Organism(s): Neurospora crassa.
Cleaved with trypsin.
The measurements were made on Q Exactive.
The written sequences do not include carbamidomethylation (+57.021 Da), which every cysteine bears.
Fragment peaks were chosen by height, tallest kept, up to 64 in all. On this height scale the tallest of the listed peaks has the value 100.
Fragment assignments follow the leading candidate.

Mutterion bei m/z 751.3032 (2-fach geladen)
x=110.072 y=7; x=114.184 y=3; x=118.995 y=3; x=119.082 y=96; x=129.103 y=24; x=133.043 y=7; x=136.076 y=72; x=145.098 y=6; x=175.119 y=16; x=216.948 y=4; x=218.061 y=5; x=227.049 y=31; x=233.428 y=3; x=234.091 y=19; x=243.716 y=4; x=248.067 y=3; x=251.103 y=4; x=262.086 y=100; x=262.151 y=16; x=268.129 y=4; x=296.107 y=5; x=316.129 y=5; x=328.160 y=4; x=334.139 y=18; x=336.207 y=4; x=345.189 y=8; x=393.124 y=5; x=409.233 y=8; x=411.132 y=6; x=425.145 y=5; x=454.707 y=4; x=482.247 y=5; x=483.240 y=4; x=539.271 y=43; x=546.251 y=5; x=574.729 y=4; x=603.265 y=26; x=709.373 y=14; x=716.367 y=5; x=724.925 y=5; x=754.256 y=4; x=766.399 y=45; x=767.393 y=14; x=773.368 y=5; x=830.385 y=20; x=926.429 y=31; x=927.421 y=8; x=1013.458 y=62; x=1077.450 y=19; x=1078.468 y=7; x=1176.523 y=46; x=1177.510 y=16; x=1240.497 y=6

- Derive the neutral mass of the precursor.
  Take the m/z, subtract 1.00728, multiply what remains by 2, and you get 1500.592 Da.

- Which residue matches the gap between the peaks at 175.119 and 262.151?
  A gap of 87.032 fits serine (S), residue mass 87.032.

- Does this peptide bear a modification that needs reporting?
  Yes, this peptide has oxidation on M11.

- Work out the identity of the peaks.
  175.119 = y1, 262.151 = y2, 546.251 = y4, 603.265 = y5, 773.368 = y7, 830.385 = y8, 1077.450 = y10, 1240.497 = y11, 262.086 = b2, 425.145 = b3, 345.189 = y3-CH4SO, 482.247 = y4-CH4SO, 709.373 = y7-CH4SO, 1013.458 = y10-CH4SO, 1176.523 = y11-CH4SO, 234.091 = a2, 393.124 = CYS-H2O internal, 411.132 = CYS internal, 110.072 = immonium H, 133.043 = immonium C(cam), 136.076 = immonium Y

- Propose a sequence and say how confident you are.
  TCYSCGGIGHM(ox)SR
Estimated confidence: 99%

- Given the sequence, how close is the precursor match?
  With a calculated m/z of 751.3027, the error comes to +0.7 ppm.